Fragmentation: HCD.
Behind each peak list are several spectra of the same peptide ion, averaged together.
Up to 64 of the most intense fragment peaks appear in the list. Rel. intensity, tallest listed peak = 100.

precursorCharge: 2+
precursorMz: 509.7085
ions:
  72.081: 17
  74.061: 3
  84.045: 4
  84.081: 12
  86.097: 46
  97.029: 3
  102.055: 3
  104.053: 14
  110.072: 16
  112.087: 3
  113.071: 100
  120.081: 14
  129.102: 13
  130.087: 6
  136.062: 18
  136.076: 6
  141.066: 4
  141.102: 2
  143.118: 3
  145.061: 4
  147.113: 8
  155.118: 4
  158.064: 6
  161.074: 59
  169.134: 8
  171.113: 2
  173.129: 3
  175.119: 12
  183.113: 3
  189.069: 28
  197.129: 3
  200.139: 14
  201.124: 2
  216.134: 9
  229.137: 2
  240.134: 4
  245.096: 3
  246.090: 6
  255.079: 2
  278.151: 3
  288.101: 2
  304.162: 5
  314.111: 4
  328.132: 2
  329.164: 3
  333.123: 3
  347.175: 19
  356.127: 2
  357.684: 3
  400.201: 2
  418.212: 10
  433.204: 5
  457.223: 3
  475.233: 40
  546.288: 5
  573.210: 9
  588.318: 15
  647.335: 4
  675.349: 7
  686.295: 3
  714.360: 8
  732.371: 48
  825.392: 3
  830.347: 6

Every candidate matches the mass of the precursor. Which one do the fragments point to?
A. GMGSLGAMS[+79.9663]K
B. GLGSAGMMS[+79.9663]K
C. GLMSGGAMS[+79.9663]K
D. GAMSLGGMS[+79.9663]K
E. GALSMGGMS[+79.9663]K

The answer is A.

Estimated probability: 99%
Fragment assignments:
  84.08 immonium K-NH3
  86.10 immonium L/I
  104.05 immonium M
  129.10 y1-H2O
  130.09 y1-NH3
  143.12 int LG-CO
  145.06 int GS
  147.11 y1
  161.07 a2
  171.11 int LG
  173.13 int SL-CO
  183.11 int SL-H2O
  189.07 b2
  201.12 int SL
  216.13 y2-H3PO4
  246.09 b3
  314.11 y2
  333.12 b4
  347.18 y3-H3PO4
  418.21 y4-H3PO4
  475.23 y5-H3PO4
  573.21 y5
  588.32 y6-H3PO4
  675.35 y7-H3PO4
  686.30 y6
  732.37 y8-H3PO4
  830.35 y8